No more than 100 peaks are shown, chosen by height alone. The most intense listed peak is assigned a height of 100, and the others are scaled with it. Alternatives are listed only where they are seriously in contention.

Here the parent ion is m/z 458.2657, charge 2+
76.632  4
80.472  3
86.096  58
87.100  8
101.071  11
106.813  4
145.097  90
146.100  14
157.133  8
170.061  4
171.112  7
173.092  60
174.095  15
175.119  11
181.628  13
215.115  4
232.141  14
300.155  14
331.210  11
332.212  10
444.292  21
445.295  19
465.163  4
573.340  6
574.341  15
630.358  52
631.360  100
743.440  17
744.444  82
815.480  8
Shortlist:
1) TALGEIVGR [very strong, 99%]
PTMs: none | Chemical formula: C39H70N12O13 | Theoretical neutral mass: 914.5185 Da | Precursor mass error: -1.8 ppm | Bonds covered: 7 of 8 | Measured neutral mass: 914.517 Da | Cleavage: one end was not made by the enzyme | Order taken from the database: T1-A2
Explained peaks: immonium L/I 86.096, immonium L/I M+1 87.100, a2 145.097, a2 M+1 146.100, int(LG) 171.112, b2 173.092, b2 M+1 174.095, y1 175.119, y2-NH3 215.115, y2 232.141, int(LGE) 300.155, y3 331.210, y4 444.292, y5 573.340, y6 630.358, y7 743.440

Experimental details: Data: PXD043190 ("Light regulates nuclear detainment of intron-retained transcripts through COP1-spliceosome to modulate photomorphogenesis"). The sample derives from Arabidopsis thaliana. Sample conditions: genotype: DCS2 overexpression (YFP tag); treatment: immunoprecipitation bait DCS2 (YFP tag). Digestion: trypsin. Acquisition details: instrument Orbitrap Fusion, fragmentation HCD.